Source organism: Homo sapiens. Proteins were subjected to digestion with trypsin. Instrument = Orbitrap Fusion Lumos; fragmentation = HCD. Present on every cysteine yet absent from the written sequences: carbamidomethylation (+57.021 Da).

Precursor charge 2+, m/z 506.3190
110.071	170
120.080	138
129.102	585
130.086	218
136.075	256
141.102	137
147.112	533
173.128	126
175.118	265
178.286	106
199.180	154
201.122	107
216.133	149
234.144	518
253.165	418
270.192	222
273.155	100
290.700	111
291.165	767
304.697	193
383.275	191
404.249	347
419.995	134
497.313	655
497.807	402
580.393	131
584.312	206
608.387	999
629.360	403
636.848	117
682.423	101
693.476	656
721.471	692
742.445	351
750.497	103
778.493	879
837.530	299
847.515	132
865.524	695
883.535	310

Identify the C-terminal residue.
Lysine, symbol K.

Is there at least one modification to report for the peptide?
Nope.

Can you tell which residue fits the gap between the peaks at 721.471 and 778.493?
Gap 57.022: glycine (G), residue mass 57.021.

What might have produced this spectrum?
{"LRLPQIGSK": 0.99}

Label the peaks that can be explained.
{"147.112": "y1", "234.144": "y2", "291.165": "y3", "404.249": "y4", "629.360": "y6", "742.445": "y7", "270.192": "b2", "383.275": "b3", "608.387": "b5", "304.697": "b5 2+", "721.471": "b6", "778.493": "b7", "865.524": "b8", "129.102": "y1-H2O", "130.086": "y1-NH3", "216.133": "y2-H2O", "273.155": "y3-H2O", "253.165": "b2-NH3", "847.515": "b8-H2O", "580.393": "a5", "693.476": "a6", "750.497": "a7", "837.530": "a8", "497.313": "prec-H2O 2+", "497.807": "prec-NH3 2+"}

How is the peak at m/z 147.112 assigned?
What appears at m/z 147.112 is y1, namely the last residue (K), charge 1+.

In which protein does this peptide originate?
Ubiquitin carboxyl-terminal hydrolase 6 (USP6, P35125), residues 1207 to 1215; the same sequence is also encoded elsewhere (other genes: 1).

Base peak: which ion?
At m/z 608.387: b5, corresponding to the first 5 residues (LRLPQ), charge 1+.

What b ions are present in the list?
b2, b3, b5, b6, b7 and b8.